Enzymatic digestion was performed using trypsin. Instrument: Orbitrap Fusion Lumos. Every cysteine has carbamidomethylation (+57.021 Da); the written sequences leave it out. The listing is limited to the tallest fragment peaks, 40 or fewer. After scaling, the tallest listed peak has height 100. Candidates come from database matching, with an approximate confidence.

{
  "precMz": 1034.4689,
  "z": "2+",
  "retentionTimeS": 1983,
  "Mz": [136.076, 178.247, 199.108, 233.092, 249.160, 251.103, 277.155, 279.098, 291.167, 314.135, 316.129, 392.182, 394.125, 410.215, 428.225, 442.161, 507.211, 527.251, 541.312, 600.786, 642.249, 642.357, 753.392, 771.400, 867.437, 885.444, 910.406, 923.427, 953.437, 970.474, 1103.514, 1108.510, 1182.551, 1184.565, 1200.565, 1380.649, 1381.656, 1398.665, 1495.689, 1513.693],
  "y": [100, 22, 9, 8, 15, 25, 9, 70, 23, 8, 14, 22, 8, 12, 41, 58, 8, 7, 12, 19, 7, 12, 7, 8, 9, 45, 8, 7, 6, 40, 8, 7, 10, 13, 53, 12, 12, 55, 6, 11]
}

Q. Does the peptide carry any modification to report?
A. Yes, the following: dioxidation on W9.

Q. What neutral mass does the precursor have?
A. Taking the proton mass 1.00728 off the m/z and then multiplying by 2 gives 2066.923 Da.

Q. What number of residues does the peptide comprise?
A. 17 residues in total.

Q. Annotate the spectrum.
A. 291.167 y3, 428.225 y4, 541.312 y5, 642.357 y6, 771.400 y7, 885.444 y8, 1103.514 y9, 1200.565 y10, 600.786 y10++, 1398.665 y12, 1513.693 y13, 279.098 b2, 442.161 b3, 410.215 y4-H2O, 753.392 y7-H2O, 867.437 y8-H2O, 1182.551 y10-H2O, 1380.649 y12-H2O, 1495.689 y13-H2O, 251.103 a2, 199.108 internal PT, 249.160 internal YI-CO, 277.155 internal YI, 314.135 internal DPT, 316.129 internal PW[+31.9898], 392.182 internal DYI, 507.211 internal DYID, 136.076 Y immonium, 1381.656 y12-H2O isotope

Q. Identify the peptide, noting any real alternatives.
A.
  YDYIDPTPW[+31.9898]NETIHSGK, probability 0.90

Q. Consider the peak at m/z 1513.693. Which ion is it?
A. The identity of the m/z 1513.693 peak is y13: the last 13 residues (DPTPWNETIHSGK), charge 1+.

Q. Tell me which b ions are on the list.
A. b2 and b3.

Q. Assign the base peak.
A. m/z 136.076 is identified as Y immonium, representing the immonium ion of tyrosine.